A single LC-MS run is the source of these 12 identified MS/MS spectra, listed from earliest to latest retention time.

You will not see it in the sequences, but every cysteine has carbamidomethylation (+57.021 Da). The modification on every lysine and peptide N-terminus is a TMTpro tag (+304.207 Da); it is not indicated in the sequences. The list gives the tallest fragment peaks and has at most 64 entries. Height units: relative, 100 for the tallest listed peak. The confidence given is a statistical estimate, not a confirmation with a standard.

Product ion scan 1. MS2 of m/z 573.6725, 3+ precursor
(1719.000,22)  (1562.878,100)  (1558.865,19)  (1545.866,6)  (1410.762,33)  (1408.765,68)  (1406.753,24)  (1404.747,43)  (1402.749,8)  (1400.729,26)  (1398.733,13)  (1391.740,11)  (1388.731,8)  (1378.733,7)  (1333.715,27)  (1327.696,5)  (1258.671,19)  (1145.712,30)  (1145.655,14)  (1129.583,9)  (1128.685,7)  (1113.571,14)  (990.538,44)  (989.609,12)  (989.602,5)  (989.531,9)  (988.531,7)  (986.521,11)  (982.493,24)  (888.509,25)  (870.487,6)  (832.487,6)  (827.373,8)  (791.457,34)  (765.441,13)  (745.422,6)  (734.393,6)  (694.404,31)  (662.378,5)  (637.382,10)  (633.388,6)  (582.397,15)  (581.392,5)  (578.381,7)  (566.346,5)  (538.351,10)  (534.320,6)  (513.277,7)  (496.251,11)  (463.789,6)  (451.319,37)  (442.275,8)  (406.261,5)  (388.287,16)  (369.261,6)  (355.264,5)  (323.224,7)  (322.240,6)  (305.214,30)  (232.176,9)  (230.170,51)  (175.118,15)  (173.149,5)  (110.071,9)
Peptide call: KGCAGGEK, probability 90%
Molecular formula: C55[13C]21H130N14[15N]6O21S; Residues the ladder does not order: G2-C3, G6-E7
Marked peaks:
- tag ion, 305.214
- b1++, 369.261
- y1, 451.319
- y3, 637.382
- y4, 694.404
- y5, 765.441
- y7, 982.493
- prec, 1719.000

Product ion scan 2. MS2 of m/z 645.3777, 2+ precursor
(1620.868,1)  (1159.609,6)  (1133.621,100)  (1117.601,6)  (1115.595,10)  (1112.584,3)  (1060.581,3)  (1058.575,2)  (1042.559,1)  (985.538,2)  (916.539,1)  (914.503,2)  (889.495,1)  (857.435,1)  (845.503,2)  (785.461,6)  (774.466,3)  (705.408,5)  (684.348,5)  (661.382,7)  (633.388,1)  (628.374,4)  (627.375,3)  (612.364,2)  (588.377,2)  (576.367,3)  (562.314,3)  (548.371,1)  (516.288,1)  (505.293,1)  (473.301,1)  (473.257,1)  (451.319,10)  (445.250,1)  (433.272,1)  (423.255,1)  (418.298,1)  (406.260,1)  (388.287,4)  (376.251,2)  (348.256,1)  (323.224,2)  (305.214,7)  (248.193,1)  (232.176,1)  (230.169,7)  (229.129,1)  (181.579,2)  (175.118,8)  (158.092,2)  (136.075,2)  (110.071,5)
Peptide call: AEGVLAAQAR, probability 99%
Molecular formula: C49[13C]7H97N15[15N]2O17; Residues the ladder does not order: Q8-A9
Marked peaks:
- y1-NH3, 158.092
- y1, 175.118
- y2-NH3, 229.129
- tag ion, 305.214
- a1, 348.256
- b1, 376.251
- y4, 445.250
- b2, 505.293
- y5, 516.288
- b3, 562.314
- a4, 633.388
- b4, 661.382
- b5, 774.466
- y8, 785.461
- b6, 845.503
- y9, 914.503
- b7, 916.539

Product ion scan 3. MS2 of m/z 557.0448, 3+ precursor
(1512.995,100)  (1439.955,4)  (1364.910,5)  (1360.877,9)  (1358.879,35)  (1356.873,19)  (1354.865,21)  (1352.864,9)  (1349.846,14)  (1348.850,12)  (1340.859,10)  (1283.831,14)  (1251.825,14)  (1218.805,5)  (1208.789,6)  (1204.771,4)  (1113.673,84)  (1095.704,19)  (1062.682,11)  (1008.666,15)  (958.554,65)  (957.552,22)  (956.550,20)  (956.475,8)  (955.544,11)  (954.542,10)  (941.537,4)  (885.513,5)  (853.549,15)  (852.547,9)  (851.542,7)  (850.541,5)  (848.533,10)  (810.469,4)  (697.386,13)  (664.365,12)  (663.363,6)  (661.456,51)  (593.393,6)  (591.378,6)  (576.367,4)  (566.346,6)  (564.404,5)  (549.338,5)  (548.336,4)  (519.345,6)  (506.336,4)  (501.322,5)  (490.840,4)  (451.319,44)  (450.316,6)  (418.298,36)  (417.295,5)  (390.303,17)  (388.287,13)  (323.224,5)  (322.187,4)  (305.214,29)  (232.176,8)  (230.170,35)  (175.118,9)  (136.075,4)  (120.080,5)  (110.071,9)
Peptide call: ITGKPIK, probability 99%
Molecular formula: C59[13C]21H140N12[15N]6O18; Residues the ladder does not order: none
Marked peaks:
- tag ion, 305.214
- a1, 390.303
- b1, 418.298
- y1, 451.319
- b2, 519.345
- y2, 564.404
- b3, 576.367
- int(TGK), 591.378
- y3, 661.456
- b4, 1008.666
- b6, 1218.805
- y6, 1251.825

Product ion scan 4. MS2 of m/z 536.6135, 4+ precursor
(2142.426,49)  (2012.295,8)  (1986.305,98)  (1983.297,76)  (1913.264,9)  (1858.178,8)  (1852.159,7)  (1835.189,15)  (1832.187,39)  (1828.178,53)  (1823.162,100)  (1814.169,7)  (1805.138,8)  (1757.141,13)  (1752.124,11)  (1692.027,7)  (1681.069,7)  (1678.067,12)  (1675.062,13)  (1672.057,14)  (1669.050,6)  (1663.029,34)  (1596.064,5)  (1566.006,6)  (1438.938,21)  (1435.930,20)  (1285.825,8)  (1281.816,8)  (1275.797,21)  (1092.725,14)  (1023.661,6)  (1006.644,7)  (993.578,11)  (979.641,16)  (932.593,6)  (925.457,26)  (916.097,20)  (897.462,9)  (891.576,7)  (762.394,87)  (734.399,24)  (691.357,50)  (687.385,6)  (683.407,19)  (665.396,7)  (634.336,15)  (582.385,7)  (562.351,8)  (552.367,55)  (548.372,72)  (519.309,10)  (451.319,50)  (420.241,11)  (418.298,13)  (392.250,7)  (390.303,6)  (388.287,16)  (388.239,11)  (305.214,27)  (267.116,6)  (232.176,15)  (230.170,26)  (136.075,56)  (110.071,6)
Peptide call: IKEIAKPK, probability 90%
Molecular formula: C75[13C]28H179N15[15N]8O23; Residues the ladder does not order: K2-E3
Marked peaks:
- tag ion, 305.214
- a1, 390.303
- b1, 418.298
- y1, 451.319
- y2, 548.372
- b5++, 582.385
- b3, 979.641
- b4, 1092.725
- b6, 1596.064
Another precursor seems to contribute: DVDGAYMTK (3+), giving b2 519.309, y2 552.367, b3 634.336, y3 683.407, b4 691.357, b5 762.394, b6 925.457

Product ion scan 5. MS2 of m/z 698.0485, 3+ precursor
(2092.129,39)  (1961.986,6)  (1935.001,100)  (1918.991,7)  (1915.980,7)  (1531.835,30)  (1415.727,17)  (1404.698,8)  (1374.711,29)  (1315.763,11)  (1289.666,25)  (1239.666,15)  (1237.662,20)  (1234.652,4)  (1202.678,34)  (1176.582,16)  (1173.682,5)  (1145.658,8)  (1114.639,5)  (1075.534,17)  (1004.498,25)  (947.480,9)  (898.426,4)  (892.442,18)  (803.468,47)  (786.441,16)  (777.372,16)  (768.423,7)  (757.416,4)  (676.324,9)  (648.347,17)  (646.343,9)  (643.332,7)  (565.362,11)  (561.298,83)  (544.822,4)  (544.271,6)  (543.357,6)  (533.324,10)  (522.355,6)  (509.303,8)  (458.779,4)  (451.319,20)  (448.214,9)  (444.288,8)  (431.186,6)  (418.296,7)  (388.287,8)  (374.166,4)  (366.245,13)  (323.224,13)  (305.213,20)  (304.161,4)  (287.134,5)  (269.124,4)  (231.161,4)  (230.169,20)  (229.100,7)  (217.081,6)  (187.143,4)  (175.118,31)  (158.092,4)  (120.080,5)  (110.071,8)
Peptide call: RVQDLTAGGITDIGSER, probability 99%
Molecular formula: C81[13C]7H151N25[15N]2O31; Residues the ladder does not order: V2-Q3, G14-S15
Marked peaks:
- y1-NH3, 158.092
- y1, 175.118
- int(TD), 217.081
- b1++, 231.161
- y2-NH3, 287.134
- y2, 304.161
- tag ion, 305.213
- y3-NH3, 374.166
- y4-NH3, 431.186
- y4, 448.214
- b5++, 458.779
- b6++, 509.303
- b2-NH3, 543.357
- y5-NH3, 544.271
- b7++, 544.822
- y5, 561.298
- y6, 676.324
- b12-H2O++, 757.416
- y7, 777.372
- b4-NH3, 786.441
- b4, 803.468
- y9, 947.480
- y10, 1004.498
- y11, 1075.534
- b8, 1145.658
- y12, 1176.582
- b9, 1202.678
- y13, 1289.666
- b10, 1315.763
- y14, 1404.698
- b12, 1531.835
- prec, 2092.129

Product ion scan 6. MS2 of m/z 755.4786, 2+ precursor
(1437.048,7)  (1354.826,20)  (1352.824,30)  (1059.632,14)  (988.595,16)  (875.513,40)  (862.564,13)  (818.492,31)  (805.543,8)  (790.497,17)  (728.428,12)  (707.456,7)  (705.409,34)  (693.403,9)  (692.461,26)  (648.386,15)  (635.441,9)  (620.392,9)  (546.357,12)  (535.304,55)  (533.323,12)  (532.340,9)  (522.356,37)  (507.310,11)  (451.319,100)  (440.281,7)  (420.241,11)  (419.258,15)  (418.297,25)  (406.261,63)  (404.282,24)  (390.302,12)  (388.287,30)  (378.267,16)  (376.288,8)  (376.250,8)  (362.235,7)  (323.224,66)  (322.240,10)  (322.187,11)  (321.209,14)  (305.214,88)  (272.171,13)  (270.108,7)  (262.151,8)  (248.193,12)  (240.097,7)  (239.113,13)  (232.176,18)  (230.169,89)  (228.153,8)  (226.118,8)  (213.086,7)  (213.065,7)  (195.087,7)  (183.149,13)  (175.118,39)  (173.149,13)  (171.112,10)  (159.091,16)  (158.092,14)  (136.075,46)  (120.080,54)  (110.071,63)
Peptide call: TELGLGIAK, probability 99%
Molecular formula: C56[13C]14H122N12[15N]4O19; Residues the ladder does not order: none
Marked peaks:
- tag ion, 305.214
- a1, 378.267
- b1, 406.261
- y1, 451.319
- a2, 507.310
- y2, 522.356
- b2, 535.304
- a3, 620.392
- y3, 635.441
- b3, 648.386
- y4, 692.461
- b4, 705.409
- a5, 790.497
- y5, 805.543
- b5, 818.492
- y6, 862.564
- b6, 875.513
- b7, 988.595
- b8, 1059.632

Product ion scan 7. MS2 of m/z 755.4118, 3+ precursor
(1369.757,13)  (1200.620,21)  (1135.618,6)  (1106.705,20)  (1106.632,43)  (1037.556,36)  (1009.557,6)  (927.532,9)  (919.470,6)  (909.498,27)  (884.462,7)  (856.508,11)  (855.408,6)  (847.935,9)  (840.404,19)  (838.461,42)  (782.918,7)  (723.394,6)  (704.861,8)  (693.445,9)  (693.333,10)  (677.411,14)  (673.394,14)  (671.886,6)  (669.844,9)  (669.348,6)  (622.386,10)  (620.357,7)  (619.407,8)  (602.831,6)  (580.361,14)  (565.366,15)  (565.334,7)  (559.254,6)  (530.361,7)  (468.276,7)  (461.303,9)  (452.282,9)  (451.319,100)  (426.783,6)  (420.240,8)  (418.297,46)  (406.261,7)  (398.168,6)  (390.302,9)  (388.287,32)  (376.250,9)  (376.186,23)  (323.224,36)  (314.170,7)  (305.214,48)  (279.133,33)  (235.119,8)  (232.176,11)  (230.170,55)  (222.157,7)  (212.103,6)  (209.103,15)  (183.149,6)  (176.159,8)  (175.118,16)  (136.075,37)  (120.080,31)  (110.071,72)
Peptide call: LFGTDAQYHAYIEK, probability 99%
Molecular formula: C93[13C]14H160N20[15N]4O29; Residues the ladder does not order: T4-D5
Marked peaks:
- Imm-H, 110.071
- Imm-F, 120.080
- Imm-Y, 136.075
- int(HA), 209.103
- tag ion, 305.214
- a1, 390.302
- b1, 418.297
- y4-NH3++, 420.240
- y1, 451.319
- b2, 565.366
- y2, 580.361
- b3, 622.386
- b9++, 669.348
- b9++ M+1, 669.844
- y3, 693.445
- b10++, 704.861
- b5, 838.461
- y4, 856.508
- b6, 909.498
- a7, 1009.557
- b7, 1037.556
- b8, 1200.620

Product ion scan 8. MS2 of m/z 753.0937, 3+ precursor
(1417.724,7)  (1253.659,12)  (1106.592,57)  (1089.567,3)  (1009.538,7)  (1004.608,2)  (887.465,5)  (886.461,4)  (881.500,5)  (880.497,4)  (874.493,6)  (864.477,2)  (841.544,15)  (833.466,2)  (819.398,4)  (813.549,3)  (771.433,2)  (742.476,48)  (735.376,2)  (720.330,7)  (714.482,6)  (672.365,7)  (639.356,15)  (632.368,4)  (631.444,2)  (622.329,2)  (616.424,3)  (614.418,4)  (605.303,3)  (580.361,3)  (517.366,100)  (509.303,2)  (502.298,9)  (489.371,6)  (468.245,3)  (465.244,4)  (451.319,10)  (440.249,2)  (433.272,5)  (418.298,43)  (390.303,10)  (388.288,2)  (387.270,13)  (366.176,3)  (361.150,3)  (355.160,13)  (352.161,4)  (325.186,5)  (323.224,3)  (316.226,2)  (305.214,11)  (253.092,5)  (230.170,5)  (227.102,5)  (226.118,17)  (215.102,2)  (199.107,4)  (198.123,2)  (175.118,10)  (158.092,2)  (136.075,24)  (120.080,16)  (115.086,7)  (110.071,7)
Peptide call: LVPQVYFPEQIHDVIR, probability 99%
Molecular formula: C100[13C]7H166N24[15N]2O27; Residues the ladder does not order: Q10-I11, V14-I15
Marked peaks:
- Imm-H, 110.071
- Imm-F, 120.080
- Imm-Y, 136.075
- y1-NH3, 158.092
- y1, 175.118
- int(PQ-CO), 198.123
- int(PE-CO), 199.107
- int(DV), 215.102
- int(PQ), 226.118
- int(PE), 227.102
- int(HD), 253.092
- tag ion, 305.214
- int(VPQ), 325.186
- int(HDV), 352.161
- int(PEQ), 355.160
- int(IHD), 366.176
- y3, 387.270
- a1, 390.303
- b1, 418.298
- int(IHDV), 465.244
- int(PEQI), 468.245
- a2, 489.371
- y4, 502.298
- b2, 517.366
- int(PEQIH), 605.303
- b3, 614.418
- y5-NH3, 622.329
- y5, 639.356
- a4, 714.482
- int(PEQIHD), 720.330
- b4, 742.476
- a5, 813.549
- b5, 841.544
- y7, 880.497
- b6, 1004.608
- y8, 1009.538
- y9-NH3, 1089.567
- y9, 1106.592
- y10, 1253.659

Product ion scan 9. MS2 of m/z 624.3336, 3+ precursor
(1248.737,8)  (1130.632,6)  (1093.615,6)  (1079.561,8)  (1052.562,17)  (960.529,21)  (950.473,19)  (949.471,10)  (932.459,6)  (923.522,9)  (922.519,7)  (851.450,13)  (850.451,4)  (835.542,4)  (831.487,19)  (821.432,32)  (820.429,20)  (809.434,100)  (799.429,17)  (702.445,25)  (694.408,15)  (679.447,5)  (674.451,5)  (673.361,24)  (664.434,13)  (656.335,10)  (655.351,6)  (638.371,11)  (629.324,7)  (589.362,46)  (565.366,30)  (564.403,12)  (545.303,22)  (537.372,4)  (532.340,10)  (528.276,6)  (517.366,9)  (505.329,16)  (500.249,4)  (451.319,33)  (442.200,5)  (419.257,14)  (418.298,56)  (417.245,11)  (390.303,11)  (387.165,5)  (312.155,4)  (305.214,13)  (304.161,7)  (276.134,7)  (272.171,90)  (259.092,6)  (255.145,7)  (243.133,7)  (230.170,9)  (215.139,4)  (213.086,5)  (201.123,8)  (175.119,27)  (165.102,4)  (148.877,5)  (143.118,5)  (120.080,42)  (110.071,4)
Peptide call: LFEDLEFQQLER, probability 99%
Molecular formula: C79[13C]7H132N18[15N]2O26; Residues the ladder does not order: none
Marked peaks:
- Imm-F, 120.080
- y1, 175.119
- int(LE-CO), 215.139
- int(LE), 243.133
- int(FQ), 276.134
- y2, 304.161
- tag ion, 305.214
- a1, 390.303
- y3, 417.245
- b1, 418.298
- y4-NH3, 528.276
- a2, 537.372
- y4, 545.303
- b2, 565.366
- y5-H2O, 655.351
- y5-NH3, 656.335
- y5, 673.361
- b3, 694.408
- b4, 809.434
- y6, 820.429
- b5, 922.519
- y7, 949.471

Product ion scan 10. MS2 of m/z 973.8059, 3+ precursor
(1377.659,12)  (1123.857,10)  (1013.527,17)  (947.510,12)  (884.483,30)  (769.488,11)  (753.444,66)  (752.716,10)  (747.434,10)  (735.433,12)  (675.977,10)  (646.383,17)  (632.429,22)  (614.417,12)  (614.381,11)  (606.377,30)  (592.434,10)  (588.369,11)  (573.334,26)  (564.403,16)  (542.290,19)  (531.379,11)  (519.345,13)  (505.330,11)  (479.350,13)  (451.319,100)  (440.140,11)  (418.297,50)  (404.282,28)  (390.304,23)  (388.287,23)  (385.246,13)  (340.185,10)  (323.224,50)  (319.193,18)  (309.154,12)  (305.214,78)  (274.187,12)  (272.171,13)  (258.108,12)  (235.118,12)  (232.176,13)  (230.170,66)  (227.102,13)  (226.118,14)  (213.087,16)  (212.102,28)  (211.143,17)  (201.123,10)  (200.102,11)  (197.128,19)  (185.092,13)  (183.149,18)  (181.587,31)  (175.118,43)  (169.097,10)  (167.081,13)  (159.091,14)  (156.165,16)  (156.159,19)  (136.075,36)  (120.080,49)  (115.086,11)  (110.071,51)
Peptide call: LTSFMEEAQNSTNSEEMLGEIVR, probability 90%
Molecular formula: C116[13C]7H200N30[15N]2O45S2; Residues the ladder does not order: E7-S11, T12-L18, G19-I21
Marked peaks:
- Imm-F, 120.080
- y1, 175.118
- y2, 274.187
- tag ion, 305.214
- a1, 390.304
- b1, 418.297
- b2, 519.345
- y5, 573.334
- b3-H2O, 588.369
- b3, 606.377
- b4-H2O, 735.433
- b4, 753.444
- b5, 884.483
- b6, 1013.527
- y12, 1377.659

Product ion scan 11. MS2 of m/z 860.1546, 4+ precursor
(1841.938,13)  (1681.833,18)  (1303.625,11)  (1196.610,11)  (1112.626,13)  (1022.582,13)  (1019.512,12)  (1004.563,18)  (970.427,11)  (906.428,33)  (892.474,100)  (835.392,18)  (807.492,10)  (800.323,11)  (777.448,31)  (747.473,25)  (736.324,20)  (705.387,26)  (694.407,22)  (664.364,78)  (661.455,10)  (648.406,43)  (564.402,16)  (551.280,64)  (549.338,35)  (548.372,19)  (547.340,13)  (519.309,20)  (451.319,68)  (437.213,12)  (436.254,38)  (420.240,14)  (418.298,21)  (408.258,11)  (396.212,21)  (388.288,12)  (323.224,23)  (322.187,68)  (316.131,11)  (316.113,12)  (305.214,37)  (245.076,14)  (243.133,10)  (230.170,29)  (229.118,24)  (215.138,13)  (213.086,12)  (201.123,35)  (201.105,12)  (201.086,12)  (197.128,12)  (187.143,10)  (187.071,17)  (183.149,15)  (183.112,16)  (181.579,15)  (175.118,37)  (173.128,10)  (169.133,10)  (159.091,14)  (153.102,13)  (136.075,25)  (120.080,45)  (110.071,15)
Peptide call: MDLIDLEDETIDAEVM[Oxidation]NSLAVTM[Oxidation]DDFR, probability 90%
Molecular formula: C138[13C]7H234N32[15N]2O55S3; Residues the ladder does not order: L6-L19, A20-V21, T22-D24
Marked peaks:
- Imm-F, 120.080
- y1, 175.118
- tag ion, 305.214
- int(DAE), 316.113
- y2, 322.187
- a1, 408.258
- b1, 436.254
- y3, 437.213
- b2, 551.280
- b3, 664.364
- y6-CH4SO, 736.324
- b4, 777.448
- y6, 800.323
- y7-CH4SO, 835.392
- b5, 892.474
- y8-CH4SO, 906.428
- y8, 970.427
- y9-CH4SO, 1019.512

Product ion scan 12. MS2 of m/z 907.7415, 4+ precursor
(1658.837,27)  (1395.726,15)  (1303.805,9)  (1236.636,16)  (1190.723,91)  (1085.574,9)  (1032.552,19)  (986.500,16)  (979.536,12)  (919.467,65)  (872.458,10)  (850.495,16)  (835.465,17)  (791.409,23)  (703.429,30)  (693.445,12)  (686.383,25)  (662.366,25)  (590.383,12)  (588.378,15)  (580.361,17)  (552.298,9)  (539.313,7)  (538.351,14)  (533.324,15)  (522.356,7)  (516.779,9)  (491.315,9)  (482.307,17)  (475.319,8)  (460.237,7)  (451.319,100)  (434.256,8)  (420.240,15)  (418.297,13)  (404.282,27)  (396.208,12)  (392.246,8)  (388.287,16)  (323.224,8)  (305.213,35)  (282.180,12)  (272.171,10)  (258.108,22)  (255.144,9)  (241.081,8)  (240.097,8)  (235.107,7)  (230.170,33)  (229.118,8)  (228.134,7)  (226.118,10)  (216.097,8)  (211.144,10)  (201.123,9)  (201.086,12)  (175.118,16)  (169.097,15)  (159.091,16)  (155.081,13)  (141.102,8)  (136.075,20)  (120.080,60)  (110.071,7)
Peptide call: SFFWNVAPGAESAVASFVTQLAAAEALHK, probability 90%
Molecular formula: C156[13C]14H257N37[15N]4O46; Residues the ladder does not order: A7-L27
Marked peaks:
- Imm-H, 110.071
- Imm-F, 120.080
- Imm-W, 159.091
- int(APG), 226.118
- int(GAE-H2O), 240.097
- int(GAE), 258.108
- tag ion, 305.213
- b1, 392.246
- y1, 451.319
- b2, 539.313
- y2, 588.378
- b3, 686.383
- b4, 872.458
- b5, 986.500
- b6, 1085.574
- b8-NH3, 1236.636

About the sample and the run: The origin of the sample is Mus musculus. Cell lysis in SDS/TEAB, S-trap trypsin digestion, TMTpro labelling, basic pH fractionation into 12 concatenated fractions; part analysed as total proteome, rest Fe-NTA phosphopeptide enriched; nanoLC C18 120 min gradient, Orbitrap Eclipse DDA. Sample conditions: material: chondrocytes; extract: total protein (unenriched); fraction: 12. Enzyme: trypsin.